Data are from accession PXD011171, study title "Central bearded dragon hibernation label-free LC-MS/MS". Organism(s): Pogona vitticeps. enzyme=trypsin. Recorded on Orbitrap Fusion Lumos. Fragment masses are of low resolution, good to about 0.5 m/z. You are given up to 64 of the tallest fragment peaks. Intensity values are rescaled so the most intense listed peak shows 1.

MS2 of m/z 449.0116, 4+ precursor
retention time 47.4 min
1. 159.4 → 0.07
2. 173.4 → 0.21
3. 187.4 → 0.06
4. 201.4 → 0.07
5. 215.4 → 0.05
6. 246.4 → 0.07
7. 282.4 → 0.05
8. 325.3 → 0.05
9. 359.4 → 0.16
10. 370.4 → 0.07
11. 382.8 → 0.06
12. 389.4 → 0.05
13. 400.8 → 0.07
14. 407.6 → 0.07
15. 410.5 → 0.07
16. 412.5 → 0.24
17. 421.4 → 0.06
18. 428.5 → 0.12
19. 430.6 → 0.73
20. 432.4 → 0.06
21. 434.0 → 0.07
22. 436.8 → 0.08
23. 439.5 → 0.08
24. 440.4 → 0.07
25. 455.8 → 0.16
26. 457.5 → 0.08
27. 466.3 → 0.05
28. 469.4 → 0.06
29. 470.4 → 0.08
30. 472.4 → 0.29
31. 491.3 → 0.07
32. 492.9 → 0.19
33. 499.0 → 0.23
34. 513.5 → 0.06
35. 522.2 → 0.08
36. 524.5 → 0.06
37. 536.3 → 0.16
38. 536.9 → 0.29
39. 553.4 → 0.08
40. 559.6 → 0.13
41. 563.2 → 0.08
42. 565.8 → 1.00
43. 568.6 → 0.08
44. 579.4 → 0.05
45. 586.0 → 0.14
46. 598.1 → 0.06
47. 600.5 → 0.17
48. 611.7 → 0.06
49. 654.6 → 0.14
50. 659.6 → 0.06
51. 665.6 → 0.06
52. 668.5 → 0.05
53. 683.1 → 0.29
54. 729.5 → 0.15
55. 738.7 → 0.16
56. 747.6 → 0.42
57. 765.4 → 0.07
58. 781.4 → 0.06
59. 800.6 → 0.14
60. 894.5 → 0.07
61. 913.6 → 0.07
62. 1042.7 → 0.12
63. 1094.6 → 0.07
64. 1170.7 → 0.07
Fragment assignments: 359.4 -> y3 +LAR; 472.4 -> y4 +L; 600.5 -> y5 +K; 729.5 -> y6 +E; 800.6 -> y7 +A; 400.8 -> y7^2; 913.6 -> y8 +I; 457.5 -> y8^2; 1042.7 -> y9 +E; 522.2 -> y9^2; 1170.7 -> y10 +K; 586.0 -> y10^2; 654.6 -> y11^2 +H; 683.1 -> y12^2 +G; 455.8 -> y12^3; 747.6 -> y13^2 +E; 499.0 -> y13^3; 536.3 -> y14^3 +L; 565.8 -> y15^3 +S
Suggested sequence: VSLEGHKEIAEKLLAR 0.99
PTMs: none; Formula: C79H137N23O24; Precursor error: -1.9 ppm; Intensity explained: 47%; Cleavages seen: 13 of 15; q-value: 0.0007; From protein: Ankyrin repeat domain-containing protein 2 (ANKRD2, A0A6J0V636); Taxon: Pogona vitticeps; Neutral mass: 1792.017 Da